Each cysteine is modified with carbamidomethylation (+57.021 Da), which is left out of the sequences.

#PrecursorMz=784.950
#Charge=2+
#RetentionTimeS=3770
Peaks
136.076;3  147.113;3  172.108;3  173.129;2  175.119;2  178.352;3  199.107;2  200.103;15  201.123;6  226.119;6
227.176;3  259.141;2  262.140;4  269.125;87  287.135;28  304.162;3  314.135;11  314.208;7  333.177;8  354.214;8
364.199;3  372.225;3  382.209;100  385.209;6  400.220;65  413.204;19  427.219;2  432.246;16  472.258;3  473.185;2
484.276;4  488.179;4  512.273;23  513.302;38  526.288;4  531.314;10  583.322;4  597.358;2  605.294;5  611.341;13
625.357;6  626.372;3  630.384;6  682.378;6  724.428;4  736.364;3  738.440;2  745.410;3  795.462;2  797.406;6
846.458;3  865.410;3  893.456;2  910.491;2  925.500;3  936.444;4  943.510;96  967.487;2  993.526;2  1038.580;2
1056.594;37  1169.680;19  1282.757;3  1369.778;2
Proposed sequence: (carb)-GVSLLLPTDVVVADK
Probability correct: 0.90
Alternatives: n/a
Theoretical neutral mass: 1567.8821 Da | Share of listed intensity explained: 87% | Bond coverage: 13 of 14 | From protein: Phosphoglycerate kinase 1, chloroplastic (PGK1, Q9LD57) | Protein positions: 337-351 | Taxon: Arabidopsis thaliana | Residues whose order the peaks leave open: G1-V2
Assignments:
* 147.113 = y1
* 262.140 = y2
* 333.177 = y3
* 432.246 = y4
* 531.314 = y5
* 630.384 = y6
* 745.410 = y7
* 846.458 = y8
* 943.510 = y9
* 472.258 = y9²⁺
* 1056.594 = y10
* 1169.680 = y11
* 1282.757 = y12
* 200.103 = b2
* 287.135 = b3
* 400.220 = b4
* 513.302 = b5
* 1038.580 = b10
* 364.199 = y7-H2O²⁺
* 925.500 = y9-H2O
* 269.125 = b3-H2O
* 382.209 = b4-H2O
* 172.108 = a2
* 259.141 = a3
* 372.225 = a4
* 173.129 = int SL-CO
* 199.107 = int PT
* 201.123 = int SL
* 227.176 = int LL
* 314.135 = int PTD
* 314.208 = int SLL
* 385.209 = int VVAD
* 413.204 = int PTDV
* 427.219 = int LPTD
* 512.273 = int PTDVV
* 611.341 = int PTDVVV

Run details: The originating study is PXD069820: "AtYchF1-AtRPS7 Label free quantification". Derived from Arabidopsis thaliana. The sample was digested using trypsin. The instrument was Orbitrap Fusion Lumos, and the fragmentation method was HCD.